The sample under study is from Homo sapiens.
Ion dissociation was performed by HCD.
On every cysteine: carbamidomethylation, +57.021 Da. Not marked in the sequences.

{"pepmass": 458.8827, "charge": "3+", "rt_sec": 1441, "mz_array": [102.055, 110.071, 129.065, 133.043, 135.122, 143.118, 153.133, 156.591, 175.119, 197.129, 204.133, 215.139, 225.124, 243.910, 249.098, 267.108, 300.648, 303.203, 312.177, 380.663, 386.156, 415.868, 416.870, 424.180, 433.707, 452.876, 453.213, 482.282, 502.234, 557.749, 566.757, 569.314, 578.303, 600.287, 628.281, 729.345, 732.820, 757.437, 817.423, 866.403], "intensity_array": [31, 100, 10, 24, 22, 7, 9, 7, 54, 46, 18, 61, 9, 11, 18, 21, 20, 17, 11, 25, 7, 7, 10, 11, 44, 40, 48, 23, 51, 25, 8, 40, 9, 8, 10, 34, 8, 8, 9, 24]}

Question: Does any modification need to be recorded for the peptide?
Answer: Nope.

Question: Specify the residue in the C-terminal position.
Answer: Arginine (R)

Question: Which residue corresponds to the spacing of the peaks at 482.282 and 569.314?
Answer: It works out to 87.032, which fits serine (S) (residue mass 87.032).

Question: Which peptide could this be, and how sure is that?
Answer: EIEHHCSGLHR
Conf.: very high
Not ruled out: nothing close

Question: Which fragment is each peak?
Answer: 175.119: y1 | 312.177: y2 | 156.591: y2++ | 482.282: y4 | 569.314: y5 | 729.345: y6 | 866.403: y7 | 433.707: y7++ | 502.234: y8++ | 566.757: y9++ | 415.868: y10+++ | 557.749: y9-H2O++ | 225.124: b2-H2O | 628.281: b5-H2O | 102.055: a1 | 215.139: a2 | 452.876: prec-H2O+++ | 249.098: internal EH-H2O | 267.108: internal EH | 110.071: imm. H | 133.043: imm. C(cam) | 453.213: prec-H2O+++ 13C